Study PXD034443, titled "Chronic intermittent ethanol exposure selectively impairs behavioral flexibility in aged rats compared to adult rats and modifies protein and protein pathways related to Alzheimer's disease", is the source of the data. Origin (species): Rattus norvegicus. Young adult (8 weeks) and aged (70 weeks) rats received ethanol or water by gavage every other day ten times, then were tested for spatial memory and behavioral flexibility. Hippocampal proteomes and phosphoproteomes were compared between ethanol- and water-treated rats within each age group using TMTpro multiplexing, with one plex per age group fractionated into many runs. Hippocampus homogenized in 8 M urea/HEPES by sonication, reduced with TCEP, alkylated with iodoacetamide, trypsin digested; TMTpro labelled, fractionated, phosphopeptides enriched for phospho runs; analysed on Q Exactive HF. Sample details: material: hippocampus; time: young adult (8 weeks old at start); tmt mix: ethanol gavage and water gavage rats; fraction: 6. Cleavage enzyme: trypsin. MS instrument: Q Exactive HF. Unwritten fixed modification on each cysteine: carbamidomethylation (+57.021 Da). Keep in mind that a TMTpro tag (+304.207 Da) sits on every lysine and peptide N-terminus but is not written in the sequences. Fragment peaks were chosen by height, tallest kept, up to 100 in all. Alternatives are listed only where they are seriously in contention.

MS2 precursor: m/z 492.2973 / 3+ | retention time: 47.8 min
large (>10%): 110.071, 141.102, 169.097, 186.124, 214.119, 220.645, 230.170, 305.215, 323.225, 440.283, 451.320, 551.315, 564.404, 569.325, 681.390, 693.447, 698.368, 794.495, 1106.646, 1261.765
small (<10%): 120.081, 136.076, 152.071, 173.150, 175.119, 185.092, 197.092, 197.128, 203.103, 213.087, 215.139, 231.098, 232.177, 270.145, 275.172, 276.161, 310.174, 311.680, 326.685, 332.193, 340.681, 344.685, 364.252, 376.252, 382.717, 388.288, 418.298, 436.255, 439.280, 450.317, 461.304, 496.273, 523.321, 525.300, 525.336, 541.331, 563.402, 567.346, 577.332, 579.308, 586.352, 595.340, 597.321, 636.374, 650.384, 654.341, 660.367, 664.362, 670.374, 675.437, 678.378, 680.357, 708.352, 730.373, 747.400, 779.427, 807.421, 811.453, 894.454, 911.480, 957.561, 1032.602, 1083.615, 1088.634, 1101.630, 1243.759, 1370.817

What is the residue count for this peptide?
Length: 7 residues.

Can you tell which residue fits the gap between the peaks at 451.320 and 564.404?
The gap amounts to 113.084; the matching residue is leucine or isoleucine (L/I) at residue mass 113.084.

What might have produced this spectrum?
NVYTEIK, 99%

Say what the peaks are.
y1+ at 451.320 | y2+ at 564.404 | y3+ at 693.447 | y4+ at 794.495 | y5+ at 957.561 | b3+ at 681.390 | b5+ at 911.480 | y3-H2O+ at 675.437 | b3-NH3+ at 664.362 | b5-NH3+ at 894.454 | immonium Y at 136.076 | tag ion at 305.215

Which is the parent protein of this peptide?
Inositol 1,4,5-trisphosphate-gated calcium channel ITPR1 (Itpr1, P29994), residues 1390 to 1396 (other genes whose proteins hold it: 2).

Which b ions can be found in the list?
b3 and b5.